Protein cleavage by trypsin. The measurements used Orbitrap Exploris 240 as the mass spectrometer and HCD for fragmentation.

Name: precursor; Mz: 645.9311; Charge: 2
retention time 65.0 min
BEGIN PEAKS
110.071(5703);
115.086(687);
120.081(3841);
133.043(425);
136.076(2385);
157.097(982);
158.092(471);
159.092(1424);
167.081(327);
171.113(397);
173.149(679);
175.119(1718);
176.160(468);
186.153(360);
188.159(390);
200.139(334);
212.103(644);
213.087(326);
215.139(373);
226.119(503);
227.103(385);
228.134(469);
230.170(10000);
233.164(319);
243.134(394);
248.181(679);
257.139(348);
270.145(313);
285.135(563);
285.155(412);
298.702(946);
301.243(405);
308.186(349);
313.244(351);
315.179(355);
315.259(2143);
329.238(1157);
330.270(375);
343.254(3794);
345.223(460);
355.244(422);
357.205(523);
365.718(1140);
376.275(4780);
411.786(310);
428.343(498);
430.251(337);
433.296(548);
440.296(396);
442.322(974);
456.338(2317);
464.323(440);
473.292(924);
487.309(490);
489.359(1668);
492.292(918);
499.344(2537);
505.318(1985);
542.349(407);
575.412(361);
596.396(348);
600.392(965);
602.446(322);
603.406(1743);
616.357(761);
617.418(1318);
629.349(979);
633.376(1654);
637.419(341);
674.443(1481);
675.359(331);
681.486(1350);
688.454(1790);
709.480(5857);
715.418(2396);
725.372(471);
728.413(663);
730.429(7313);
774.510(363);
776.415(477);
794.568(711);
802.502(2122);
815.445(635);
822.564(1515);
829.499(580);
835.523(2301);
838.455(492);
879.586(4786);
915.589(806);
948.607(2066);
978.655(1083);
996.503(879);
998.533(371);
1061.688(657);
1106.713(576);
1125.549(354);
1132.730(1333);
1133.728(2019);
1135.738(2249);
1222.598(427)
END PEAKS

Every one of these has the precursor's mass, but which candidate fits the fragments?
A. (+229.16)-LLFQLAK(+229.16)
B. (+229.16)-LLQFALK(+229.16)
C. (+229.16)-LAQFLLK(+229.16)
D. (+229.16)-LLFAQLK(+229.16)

D; (+229.16)-LLFAQLK(+229.16).

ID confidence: high, 99%
Peaks accounted for: 230.170 = tag ion | 376.275 = y1 | 120.081 = imm(F) | 343.254 = b1 | 456.338 = b2 | 835.523 = y5 | 315.259 = a1 | 802.502 = b5 | 948.607 = y6 | 688.454 = y4 | 603.406 = b3 | 489.359 = y2 | 674.443 = b4 | 617.418 = y3 | 600.392 = y3-17 | 915.589 = b6 | 428.343 = a2 | 774.510 = a5 | 575.412 = a3 | 637.419 = parent-17^2+
Looks chimeric with: (+229.16)-VLGPLIGVQVPQEK(+229.16) (3+), giving 442.322 = b2 | 499.344 = b3 | 505.318 = y2 | 596.396 = b4 | 633.376 = y3 | 709.480 = b5 | 730.429 = y4 | 822.564 = b6 | 829.499 = y5 | 879.586 = b7 | 978.655 = b8 | 1106.713 = b9